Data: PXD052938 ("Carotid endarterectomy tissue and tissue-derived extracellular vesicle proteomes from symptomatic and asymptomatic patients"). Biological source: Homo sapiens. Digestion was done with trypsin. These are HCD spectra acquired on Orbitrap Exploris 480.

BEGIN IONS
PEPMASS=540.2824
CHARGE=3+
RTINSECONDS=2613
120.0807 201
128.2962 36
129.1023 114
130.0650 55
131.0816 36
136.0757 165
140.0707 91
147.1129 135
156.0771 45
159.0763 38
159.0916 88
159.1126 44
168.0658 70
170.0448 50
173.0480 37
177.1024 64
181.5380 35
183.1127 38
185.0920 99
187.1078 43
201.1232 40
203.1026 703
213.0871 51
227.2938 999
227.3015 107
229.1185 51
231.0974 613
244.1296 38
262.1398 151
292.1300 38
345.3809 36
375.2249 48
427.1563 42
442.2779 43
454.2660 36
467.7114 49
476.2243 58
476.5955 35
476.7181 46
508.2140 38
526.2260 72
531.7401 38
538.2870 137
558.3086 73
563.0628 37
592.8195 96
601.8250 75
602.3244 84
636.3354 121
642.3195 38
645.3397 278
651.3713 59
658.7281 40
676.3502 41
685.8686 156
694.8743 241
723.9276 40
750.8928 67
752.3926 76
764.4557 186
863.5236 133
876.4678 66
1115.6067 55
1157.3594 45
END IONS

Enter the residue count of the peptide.
It contains 14 residues.

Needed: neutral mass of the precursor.
The neutral mass is 1617.825 Da, from (m/z − 1.00728) × 3.

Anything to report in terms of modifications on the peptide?
Yep: deamidation on N6.

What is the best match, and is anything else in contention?
1. TEVSSN[Deamidated]HVLIYLDK: near certain, 98%

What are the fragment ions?
m/z 147.1129: y1
m/z 262.1398: y2
m/z 375.2249: y3
m/z 538.2870: y4
m/z 651.3713: y5
m/z 764.4557: y6
m/z 863.5236: y7
m/z 1115.6067: y9
m/z 558.3086: y9++
m/z 601.8250: y10++
m/z 645.3397: y11++
m/z 694.8743: y12++
m/z 231.0974: b2
m/z 129.1023: y1-H2O
m/z 244.1296: y2-H2O
m/z 592.8195: y10-H2O++
m/z 636.3354: y11-H2O++
m/z 685.8686: y12-H2O++
m/z 213.0871: b2-H2O
m/z 476.2243: b9-NH3++
m/z 203.1026: a2
m/z 159.1126: internal VS-CO
m/z 187.1078: internal VS
m/z 201.1232: internal EV-CO
m/z 229.1185: internal EV
m/z 427.1563: internal SSN[Deamidated]H
m/z 136.0757: imm. Y
m/z 602.3244: y10++ M+1

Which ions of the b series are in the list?
b2.